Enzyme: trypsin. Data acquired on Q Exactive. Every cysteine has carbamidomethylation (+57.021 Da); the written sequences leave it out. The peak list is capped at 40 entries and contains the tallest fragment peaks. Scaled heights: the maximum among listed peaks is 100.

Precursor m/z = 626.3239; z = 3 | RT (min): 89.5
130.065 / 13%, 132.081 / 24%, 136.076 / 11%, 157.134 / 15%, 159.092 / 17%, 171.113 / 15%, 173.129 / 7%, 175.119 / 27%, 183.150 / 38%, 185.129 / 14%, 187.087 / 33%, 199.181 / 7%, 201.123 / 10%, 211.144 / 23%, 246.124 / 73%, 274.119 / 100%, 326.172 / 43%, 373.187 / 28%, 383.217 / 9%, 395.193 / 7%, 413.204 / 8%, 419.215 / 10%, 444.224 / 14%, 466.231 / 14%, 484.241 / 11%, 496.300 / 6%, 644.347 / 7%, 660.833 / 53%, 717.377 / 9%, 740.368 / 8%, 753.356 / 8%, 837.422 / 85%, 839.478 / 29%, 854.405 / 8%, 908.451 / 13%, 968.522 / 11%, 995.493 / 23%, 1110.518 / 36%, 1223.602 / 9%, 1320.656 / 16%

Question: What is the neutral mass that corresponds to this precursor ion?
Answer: 1875.950 Da, i.e. (m/z − 1.00728) × 3.

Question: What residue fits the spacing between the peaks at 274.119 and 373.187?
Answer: The spacing of 99.068 matches valine (V), whose residue mass is 99.068.

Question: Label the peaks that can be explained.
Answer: 157.134 = AL-CO internal; 159.092 = imm W; 171.113 = VA internal; 175.119 = y1; 183.150 = LP-CO internal; 185.129 = AL internal; 211.144 = LP internal; 246.124 = a2; 274.119 = b2; 326.172 = PLD internal; 373.187 = b3; 383.217 = y3; 413.204 = PLDS internal; 419.215 = y7^2; 444.224 = b4; 484.241 = PLDSA internal; 496.300 = y4; 660.833 = y12^2; 717.377 = y13^2; 740.368 = y6; 837.422 = y7; 908.451 = y8; 995.493 = y9; 1110.518 = y10; 1223.602 = y11; 1320.656 = y12

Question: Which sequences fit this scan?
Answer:
1. SWVALPLDSAPDELAHR (prob. 0.99)

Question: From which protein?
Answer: MmcQ/YjbR family DNA-binding protein (Pden_4064, A1B9D6), residues 74 to 90.

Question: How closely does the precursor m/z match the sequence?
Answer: The error is +1.0 ppm relative to the theoretical m/z of 626.3232.